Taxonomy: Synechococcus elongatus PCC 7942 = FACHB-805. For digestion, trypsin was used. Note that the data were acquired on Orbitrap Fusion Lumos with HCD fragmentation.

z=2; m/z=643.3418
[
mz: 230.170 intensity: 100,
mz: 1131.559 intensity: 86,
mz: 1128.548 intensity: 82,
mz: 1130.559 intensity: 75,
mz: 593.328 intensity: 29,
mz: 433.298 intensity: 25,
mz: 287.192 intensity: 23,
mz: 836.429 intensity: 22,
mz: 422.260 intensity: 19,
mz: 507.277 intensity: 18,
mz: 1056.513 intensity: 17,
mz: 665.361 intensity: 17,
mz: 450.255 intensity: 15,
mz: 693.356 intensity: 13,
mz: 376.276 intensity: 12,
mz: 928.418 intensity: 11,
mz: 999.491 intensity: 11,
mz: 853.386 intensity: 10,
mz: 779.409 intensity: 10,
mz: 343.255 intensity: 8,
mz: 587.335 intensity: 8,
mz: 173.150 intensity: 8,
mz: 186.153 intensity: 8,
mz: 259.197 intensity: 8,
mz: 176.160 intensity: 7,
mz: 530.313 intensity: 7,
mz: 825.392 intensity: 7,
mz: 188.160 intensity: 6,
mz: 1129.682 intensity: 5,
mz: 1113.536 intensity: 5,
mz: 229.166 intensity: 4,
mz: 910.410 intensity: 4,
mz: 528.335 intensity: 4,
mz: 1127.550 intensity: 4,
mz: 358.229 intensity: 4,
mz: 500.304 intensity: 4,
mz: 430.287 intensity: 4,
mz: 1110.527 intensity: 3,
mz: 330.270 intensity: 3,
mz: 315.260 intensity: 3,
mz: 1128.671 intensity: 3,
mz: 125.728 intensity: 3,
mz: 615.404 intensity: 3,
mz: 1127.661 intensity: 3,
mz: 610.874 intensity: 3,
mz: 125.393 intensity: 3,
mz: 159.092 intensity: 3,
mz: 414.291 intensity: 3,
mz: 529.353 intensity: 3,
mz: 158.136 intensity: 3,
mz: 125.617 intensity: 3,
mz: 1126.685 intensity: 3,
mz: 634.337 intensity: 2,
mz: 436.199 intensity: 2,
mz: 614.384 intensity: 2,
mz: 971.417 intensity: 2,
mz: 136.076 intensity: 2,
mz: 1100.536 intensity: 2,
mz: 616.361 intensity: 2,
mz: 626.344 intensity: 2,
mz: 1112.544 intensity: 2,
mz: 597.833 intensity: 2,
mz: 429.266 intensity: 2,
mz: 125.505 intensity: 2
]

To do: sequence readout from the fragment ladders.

The neutral mass calculated from the precursor m/z 643.3418 and charge 2+ is 1284.669 Da.

We read the y series from the C-terminus, starting from water plus a proton (19.018):
y1 376.276: +357.258 = K(+229.16)
y2 433.298: +57.022 = G
y3 593.328: +160.030 = C(+57.02)
y4 779.409: +186.081 = W
y5 836.429: +57.020 = G
y6 999.491: +163.062 = Y
Final y -> MH+: 286.19 = G with the terminal +229.16

b series, read from the N-terminus, starting from a proton (1.007):
b1 287.192: +286.185 = G with the terminal +229.16
b2 450.255: +163.063 = Y
b3 507.277: +57.022 = G
b4 693.356: +186.079 = W
b5 853.386: +160.030 = C(+57.02)
b6 910.410: +57.024 = G
From the last b ion up to MH+ less water: 357.26 = K(+229.16)

Assigned peptide [TMT6plex]-GYGWC[Carbamidomethyl]GK[TMT6plex], theoretical mass 1284.669 Da.

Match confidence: 99%
Peak annotations:
376.276 → y1
433.298 → y2
593.328 → y3
779.409 → y4
836.429 → y5
999.491 → y6
287.192 → b1
450.255 → b2
507.277 → b3
693.356 → b4
853.386 → b5
910.410 → b6
259.197 → a1
422.260 → a2
665.361 → a4
825.392 → a5
634.337 → prec-H2O^2
136.076 → imm Y
159.092 → imm W
230.170 → intact tag